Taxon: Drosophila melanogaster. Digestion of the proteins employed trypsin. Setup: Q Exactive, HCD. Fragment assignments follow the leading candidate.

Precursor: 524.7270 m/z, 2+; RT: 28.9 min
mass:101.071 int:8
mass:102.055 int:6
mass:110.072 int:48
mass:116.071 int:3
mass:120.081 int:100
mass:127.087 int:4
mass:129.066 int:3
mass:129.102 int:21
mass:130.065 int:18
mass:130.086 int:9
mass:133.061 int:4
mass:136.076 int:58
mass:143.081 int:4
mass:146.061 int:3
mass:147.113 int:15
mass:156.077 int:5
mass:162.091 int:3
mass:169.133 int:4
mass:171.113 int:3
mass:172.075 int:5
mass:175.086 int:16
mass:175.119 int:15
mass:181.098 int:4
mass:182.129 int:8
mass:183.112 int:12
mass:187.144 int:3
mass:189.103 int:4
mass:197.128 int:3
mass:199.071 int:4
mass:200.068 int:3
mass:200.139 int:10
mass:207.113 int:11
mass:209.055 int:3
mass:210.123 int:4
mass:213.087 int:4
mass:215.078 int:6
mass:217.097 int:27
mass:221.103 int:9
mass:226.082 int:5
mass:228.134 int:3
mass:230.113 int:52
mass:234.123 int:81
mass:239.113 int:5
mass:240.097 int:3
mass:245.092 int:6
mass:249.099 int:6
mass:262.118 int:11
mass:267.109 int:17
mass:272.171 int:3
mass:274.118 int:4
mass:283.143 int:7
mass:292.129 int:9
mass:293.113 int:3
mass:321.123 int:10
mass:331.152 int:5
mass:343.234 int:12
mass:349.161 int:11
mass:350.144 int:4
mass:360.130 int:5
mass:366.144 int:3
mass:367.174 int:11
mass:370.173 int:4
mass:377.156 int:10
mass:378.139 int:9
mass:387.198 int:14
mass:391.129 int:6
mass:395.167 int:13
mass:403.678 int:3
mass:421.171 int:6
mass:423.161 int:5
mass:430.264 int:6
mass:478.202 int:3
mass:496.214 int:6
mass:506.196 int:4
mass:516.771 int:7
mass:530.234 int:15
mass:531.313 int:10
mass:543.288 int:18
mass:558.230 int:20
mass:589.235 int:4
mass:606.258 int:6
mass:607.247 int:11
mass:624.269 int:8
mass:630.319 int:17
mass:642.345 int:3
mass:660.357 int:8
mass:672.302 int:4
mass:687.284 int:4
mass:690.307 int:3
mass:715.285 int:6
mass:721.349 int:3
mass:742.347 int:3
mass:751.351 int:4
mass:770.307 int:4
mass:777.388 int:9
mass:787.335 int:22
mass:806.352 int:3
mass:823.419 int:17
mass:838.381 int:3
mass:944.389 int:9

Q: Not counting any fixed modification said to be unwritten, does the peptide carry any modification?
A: Negative.

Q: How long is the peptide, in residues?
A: 8 residues.

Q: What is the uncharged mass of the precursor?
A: Subtract 1.00728 from the m/z and multiply the result by 2: 1047.439 Da.

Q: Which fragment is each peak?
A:
  133.06 y1
  230.11 y2
  367.17 y3
  496.21 y4
  624.27 y5
  787.34 y6
  262.12 b2
  213.09 y2-NH3
  349.16 y3-H2O
  350.14 y3-NH3
  478.20 y4-H2O
  240.10 y4-NH3 2+
  606.26 y5-H2O
  607.25 y5-NH3
  770.31 y6-NH3
  245.09 b2-NH3
  234.12 a2
  239.11 int EH-CO
  249.10 int EH-H2O
  267.11 int EH
  292.13 int YQ
  377.16 int QEH-H2O
  395.17 int QEH
  421.17 int YQE
  558.23 int YQEH
  101.07 Imm-Q
  102.06 Imm-E
  110.07 Imm-H
  120.08 Imm-F
  136.08 Imm-Y

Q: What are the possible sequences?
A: NFYQEHPN
How sure: 99%

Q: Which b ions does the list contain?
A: b2.